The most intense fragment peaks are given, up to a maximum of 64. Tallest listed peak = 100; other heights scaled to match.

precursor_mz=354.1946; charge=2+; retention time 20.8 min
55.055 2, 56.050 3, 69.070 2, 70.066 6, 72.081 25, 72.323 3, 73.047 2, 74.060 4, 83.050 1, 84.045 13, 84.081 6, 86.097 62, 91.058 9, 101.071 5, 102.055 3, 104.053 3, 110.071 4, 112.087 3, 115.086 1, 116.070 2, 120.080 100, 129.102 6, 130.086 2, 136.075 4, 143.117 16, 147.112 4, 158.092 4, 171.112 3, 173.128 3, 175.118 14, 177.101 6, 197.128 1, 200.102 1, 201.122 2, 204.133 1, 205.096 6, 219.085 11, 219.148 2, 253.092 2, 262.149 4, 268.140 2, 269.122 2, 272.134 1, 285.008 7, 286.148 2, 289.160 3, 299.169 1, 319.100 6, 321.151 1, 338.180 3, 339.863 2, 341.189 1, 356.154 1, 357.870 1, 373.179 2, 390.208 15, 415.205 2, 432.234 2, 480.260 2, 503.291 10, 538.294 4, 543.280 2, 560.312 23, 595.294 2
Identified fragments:
120.08	immonium F
86.10	immonium L/I
560.31	y6
143.12	int. GL-CO
175.12	y1
503.29	y5
205.10	b2
177.10	a2
158.09	y1-NH3
171.11	int. GL
173.13	int. LS-CO
112.09	immonium R-NH3
543.28	y6-NH3
201.12	int. LS
Candidate: FGGLSAR - medium; else FGLGSAR - very low
The peaks leave doubt about the order of one residue pair.

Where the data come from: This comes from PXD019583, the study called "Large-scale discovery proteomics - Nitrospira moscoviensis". Organism of origin: Nitrospira moscoviensis. Protein cleavage by trypsin. Instrument of acquisition: Q Exactive.